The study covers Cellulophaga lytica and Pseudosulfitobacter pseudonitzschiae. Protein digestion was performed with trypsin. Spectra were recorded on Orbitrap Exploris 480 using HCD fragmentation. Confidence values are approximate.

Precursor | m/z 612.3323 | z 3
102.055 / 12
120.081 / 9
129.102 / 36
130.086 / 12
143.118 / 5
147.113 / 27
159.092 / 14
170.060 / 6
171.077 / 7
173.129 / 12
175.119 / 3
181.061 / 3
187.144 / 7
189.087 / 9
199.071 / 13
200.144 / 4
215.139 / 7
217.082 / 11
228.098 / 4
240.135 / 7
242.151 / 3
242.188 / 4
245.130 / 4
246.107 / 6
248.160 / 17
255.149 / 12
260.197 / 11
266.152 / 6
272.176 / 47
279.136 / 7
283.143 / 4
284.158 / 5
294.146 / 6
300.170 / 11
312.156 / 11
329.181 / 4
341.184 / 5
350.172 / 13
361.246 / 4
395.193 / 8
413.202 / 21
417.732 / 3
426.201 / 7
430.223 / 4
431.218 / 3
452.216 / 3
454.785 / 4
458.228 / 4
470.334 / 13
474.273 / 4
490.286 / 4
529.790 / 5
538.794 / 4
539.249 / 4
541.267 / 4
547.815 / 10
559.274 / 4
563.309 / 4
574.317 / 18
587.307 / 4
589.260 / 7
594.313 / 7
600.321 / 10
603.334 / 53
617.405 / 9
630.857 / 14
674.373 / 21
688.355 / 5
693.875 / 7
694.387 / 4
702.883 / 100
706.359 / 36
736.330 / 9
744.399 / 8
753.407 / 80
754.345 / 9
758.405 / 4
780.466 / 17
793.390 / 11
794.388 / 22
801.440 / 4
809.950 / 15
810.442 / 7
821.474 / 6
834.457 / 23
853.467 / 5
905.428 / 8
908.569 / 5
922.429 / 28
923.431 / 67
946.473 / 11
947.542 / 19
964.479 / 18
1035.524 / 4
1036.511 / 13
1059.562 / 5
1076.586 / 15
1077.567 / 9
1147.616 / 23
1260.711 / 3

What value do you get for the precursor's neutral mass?
It is 1833.975 Da, since (m/z − 1.00728) × 3 gives that value.

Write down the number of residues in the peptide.
17 residues long.

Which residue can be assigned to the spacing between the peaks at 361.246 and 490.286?
The match is glutamate (E): gap 129.040, residue mass 129.043.

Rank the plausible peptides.
ESLTGSIAEIKSEEITK (prob. 90%)

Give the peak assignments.
mz,ion
102.055,a1
129.102,y1-18
130.086,y1-17
147.113,y1
187.144,internal LT-28
189.087,a2
199.071,b2-18
215.139,internal LT
217.082,b2
228.098,internal TGS-18
242.188,internal IK
246.107,internal TGS
248.160,y2
312.156,b3-18
329.181,internal GSIA
361.246,y3
413.202,b4-18
417.732,y7^2+
431.218,b4
474.273,y8^2+
490.286,y4
529.790,y9-18^2+
538.794,y9^2+
574.317,y10^2+
600.321,b12-17^2+
630.857,y11^2+
674.373,y12^2+
688.355,b7
693.875,y13-18^2+
702.883,y13^2+
706.359,y6
744.399,y14-18^2+
753.407,y14^2+
801.440,y15-17^2+
809.950,y15^2+
834.457,y7
853.467,y16^2+
947.542,y8
1059.562,y9-17
1076.586,y9
1147.616,y10
1260.711,y11